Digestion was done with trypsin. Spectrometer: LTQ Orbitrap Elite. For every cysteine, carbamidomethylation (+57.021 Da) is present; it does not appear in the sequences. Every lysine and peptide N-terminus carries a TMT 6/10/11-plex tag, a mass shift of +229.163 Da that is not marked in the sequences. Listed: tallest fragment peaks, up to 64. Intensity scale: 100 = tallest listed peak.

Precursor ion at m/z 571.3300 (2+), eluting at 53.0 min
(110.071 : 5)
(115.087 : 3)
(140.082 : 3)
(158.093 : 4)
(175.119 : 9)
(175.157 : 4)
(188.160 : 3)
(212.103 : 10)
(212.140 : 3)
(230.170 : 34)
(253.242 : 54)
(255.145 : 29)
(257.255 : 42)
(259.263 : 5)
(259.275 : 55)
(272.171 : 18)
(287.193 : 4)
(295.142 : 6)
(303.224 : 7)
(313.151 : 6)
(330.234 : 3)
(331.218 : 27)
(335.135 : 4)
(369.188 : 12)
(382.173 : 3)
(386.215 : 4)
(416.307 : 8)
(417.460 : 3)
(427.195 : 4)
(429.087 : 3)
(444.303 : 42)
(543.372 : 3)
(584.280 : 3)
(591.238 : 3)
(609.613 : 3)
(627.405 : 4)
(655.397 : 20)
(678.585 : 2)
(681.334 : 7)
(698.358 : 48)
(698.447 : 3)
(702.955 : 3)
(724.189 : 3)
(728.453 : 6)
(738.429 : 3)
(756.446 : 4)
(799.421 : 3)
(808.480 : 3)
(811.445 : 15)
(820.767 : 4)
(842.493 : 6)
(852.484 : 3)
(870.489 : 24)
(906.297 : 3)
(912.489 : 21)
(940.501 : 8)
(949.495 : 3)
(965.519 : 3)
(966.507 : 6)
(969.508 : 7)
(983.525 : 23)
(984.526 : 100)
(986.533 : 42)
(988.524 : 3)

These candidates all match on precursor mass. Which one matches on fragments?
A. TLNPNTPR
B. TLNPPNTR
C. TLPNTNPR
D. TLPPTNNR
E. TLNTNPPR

Candidate C. Matched b and y ion counts: 8 for A, 6 for B, 10 for C, 5 for D and 7 for E.

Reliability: 99%
Peaks accounted for: 175.119 is y1 +R, 272.171 is y2 +P, 386.215 is y3 +N, 698.358 is y6 +PNT, 811.445 is y7 +L, 331.218 is b1 +T, 444.303 is b2 +L, 655.397 is b4 +PN, 756.446 is b5 +T, 870.489 is b6 +N, 158.093 is y1-NH3, 255.145 is y2-NH3, 369.188 is y3-NH3, 584.280 is y5-NH3, 681.334 is y6-NH3, 738.429 is b5-H2O, 852.484 is b6-H2O, 303.224 is a1, 416.307 is a2, 627.405 is a4, 728.453 is a5, 842.493 is a6, 295.142 is internal PNT-H2O, 313.151 is internal PNT, 427.195 is internal PNTN, 230.170 is whole tag